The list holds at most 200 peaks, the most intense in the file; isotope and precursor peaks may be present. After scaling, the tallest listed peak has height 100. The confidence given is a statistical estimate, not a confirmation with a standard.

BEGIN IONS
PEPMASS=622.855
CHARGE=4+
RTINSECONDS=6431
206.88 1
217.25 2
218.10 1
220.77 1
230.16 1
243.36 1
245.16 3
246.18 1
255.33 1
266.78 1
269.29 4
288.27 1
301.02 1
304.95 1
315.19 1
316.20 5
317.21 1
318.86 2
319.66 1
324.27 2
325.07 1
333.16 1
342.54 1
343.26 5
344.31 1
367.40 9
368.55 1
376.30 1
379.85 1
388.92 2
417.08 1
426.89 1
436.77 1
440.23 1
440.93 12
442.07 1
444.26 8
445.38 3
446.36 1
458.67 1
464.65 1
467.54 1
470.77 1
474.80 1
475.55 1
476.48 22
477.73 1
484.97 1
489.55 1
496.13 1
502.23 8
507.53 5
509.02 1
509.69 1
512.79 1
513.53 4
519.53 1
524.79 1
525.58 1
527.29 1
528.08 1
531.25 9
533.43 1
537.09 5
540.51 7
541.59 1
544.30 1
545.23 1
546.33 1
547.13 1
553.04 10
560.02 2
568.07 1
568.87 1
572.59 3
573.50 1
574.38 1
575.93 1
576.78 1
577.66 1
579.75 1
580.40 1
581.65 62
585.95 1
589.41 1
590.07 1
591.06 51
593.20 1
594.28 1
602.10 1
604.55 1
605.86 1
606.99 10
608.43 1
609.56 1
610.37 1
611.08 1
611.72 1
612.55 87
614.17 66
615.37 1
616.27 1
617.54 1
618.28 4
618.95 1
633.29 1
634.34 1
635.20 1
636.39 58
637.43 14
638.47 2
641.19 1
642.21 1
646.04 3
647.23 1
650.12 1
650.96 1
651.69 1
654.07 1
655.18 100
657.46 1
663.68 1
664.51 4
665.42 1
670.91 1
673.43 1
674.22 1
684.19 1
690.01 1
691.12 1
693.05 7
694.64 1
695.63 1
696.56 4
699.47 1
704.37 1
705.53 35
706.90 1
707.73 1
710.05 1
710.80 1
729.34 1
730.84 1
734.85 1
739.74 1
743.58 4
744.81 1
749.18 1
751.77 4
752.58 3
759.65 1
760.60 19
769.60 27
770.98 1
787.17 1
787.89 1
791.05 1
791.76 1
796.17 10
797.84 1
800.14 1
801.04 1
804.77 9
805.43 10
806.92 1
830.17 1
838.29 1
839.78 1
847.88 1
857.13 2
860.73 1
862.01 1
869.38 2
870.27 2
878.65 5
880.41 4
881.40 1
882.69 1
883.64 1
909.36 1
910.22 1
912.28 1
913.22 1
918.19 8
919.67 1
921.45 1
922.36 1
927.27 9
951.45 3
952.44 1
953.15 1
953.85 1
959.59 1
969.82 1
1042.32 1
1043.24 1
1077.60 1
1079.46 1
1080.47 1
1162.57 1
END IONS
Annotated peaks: 324.27 = y3++ +DRK(tmt) | 388.92 = y4++ +E | 553.04 = y7++ +TNL | 655.18 = y9++ +FG | 705.53 = y10++ +T | 769.60 = y11++ +Q | 805.43 = y12++ +A | 878.65 = y13++ +F | 927.27 = y14++ +P | 343.26 = b1+ +(tmt)-L | 636.39 = b4+ +PPV | 367.40 = b5++ +P | 880.41 = b6+ +F | 440.93 = b6++ | 951.45 = b7+ +A | 476.48 = b7++ | 591.06 = b9++ +QT | 664.51 = b10++ +F | 693.05 = b11++ +G | 743.58 = b12++ +T | 857.13 = b14++ +NL | 696.56 = y10-H2O++ | 760.60 = y11-H2O++ | 796.17 = y12-H2O++ | 918.19 = y14-H2O++ | 612.55 = y14-H2O+++ | 581.65 = y8++ or b9-H2O++ | 637.43 = b4+ isotope | 881.40 = b6+ isotope | 952.44 = b7+ isotope
Best candidate: (tmt)-LPPVPFAQTFGTNLEDRK(tmt) (prob. 0.99)
PTMs: a TMT 6/10/11-plex tag on the N-terminus and a TMT 6/10/11-plex tag on K18 | Molecular formula: C109[13C]8H184N26[15N]2O31 | Calculated mass: 2487.3891 Da | Explained intensity: 72% | Cleavages seen: 12 of 17 | Source protein: Microtubule-associated protein 2 (Map2, P20357) | Organism: Mus musculus | Residues whose order the peaks leave open: P2-V4, N13-L14, D16-K18

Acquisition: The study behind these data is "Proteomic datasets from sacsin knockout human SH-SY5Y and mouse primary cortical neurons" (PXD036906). The sample under study is from Mus musculus. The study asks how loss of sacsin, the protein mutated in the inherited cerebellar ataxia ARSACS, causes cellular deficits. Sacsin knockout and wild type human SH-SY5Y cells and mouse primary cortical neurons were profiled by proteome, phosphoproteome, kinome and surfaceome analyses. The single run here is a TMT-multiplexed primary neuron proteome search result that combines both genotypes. The proteins were cleaved with trypsin. Fragment ions were generated by CID. Fragment tolerance: 0.5 m/z.